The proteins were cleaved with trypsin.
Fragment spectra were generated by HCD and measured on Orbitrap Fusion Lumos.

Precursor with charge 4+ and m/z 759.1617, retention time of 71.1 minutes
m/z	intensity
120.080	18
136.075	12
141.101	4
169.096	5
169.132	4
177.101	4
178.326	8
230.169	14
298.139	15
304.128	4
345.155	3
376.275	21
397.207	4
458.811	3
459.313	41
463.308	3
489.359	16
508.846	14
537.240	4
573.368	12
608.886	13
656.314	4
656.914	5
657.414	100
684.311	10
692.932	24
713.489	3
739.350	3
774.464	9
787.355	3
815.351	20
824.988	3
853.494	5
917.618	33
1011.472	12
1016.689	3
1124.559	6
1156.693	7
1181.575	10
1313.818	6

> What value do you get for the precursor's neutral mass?
The m/z less the proton mass (1.00728), all multiplied by 4, is 3032.618 Da.

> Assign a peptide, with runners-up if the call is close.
{"LNDGHFMPVLGFGTYAPAEVPK[TMT6plex]SK[TMT6plex]": 0.99}

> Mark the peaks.
120.080 immonium F, 136.075 immonium Y, 141.101 int AP-CO, 169.096 int AP, 230.169 tag ion, 298.139 int PAE, 376.275 y1, 397.207 int PAEV, 459.313 y4^2, 463.308 y2, 508.846 y5^2, 537.240 b5, 573.368 y6^2, 608.886 y7^2, 656.314 b12-NH3^2, 657.414 y8^2, 684.311 b6, 692.932 y9^2, 774.464 y10^2, 787.355 a7, 815.351 b7, 824.988 y11^2, 853.494 y12^2, 917.618 y4, 1011.472 b9, 1016.689 y5, 1124.559 b10, 1181.575 b11, 1313.818 y8

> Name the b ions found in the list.
b5, b6, b7, b9, b10 and b11.